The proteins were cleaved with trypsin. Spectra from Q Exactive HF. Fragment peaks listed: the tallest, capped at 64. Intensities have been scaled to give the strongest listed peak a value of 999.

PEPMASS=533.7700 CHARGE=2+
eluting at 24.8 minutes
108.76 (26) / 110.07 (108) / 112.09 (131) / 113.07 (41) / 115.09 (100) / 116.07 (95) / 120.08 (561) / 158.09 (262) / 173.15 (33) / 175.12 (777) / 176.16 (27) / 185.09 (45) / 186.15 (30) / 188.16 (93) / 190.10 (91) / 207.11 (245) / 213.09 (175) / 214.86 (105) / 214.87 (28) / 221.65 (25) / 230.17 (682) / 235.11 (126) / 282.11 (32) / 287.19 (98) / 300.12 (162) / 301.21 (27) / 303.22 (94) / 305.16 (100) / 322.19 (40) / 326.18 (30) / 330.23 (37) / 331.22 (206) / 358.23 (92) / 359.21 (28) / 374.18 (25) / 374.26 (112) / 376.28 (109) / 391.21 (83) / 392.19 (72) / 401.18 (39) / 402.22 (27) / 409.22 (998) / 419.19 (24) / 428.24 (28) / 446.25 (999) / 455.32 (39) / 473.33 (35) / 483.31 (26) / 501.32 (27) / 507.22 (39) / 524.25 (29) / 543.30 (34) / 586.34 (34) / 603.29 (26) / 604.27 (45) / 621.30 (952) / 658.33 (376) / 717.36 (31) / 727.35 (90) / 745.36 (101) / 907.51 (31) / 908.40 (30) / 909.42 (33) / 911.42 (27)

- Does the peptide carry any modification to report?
  Yes: a TMT 6/10/11-plex tag on the N-terminus.

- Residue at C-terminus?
  R, that is, arginine.

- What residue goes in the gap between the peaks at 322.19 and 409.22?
  The match is serine (S): gap 87.03, residue mass 87.03.

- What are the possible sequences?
  (+229.16)-TDPDSFR, 90%

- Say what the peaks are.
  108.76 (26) ? / 110.07 (108) ? / 112.09 (131) immonium R-NH3 / 113.07 (41) ? / 115.09 (100) ? / 116.07 (95) ? / 120.08 (561) immonium F / 158.09 (262) y1-NH3 / 173.15 (33) ? / 175.12 (777) y1 / 176.16 (27) ? / 185.09 (45) int(DP-CO) / 186.15 (30) ? / 188.16 (93) ? / 190.10 (91) ? / 207.11 (245) int(SF-CO) / 213.09 (175) int(DP) / 214.86 (105) ? / 214.87 (28) ? / 221.65 (25) ? / 230.17 (682) whole tag / 235.11 (126) int(SF) / 282.11 (32) int(PDS-H2O) / 287.19 (98) ? / 300.12 (162) int(PDS) / 301.21 (27) ? / 303.22 (94) a1 / 305.16 (100) y2-NH3 / 322.19 (40) y2 / 326.18 (30) ? / 330.23 (37) ? / 331.22 (206) b1 / 358.23 (92) ? / 359.21 (28) ? / 374.18 (25) ? / 374.26 (112) ? / 376.28 (109) ? / 391.21 (83) y3-H2O / 392.19 (72) y3-NH3 / 401.18 (39) ? / 402.22 (27) ? / 409.22 (998) y3 / 419.19 (24) ? / 428.24 (28) b2-H2O / 446.25 (999) b2 / 455.32 (39) ? / 473.33 (35) ? / 483.31 (26) ? / 501.32 (27) ? / 507.22 (39) y4-NH3 / 524.25 (29) y4 / 543.30 (34) b3 / 586.34 (34) ? / 603.29 (26) y5-H2O / 604.27 (45) y5-NH3 / 621.30 (952) y5 / 658.33 (376) b4 / 717.36 (31) a5 / 727.35 (90) b5-H2O / 745.36 (101) b5 / 907.51 (31) ? / 908.40 (30) ? / 909.42 (33) ? / 911.42 (27) ?

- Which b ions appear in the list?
  b1, b2, b3, b4 and b5.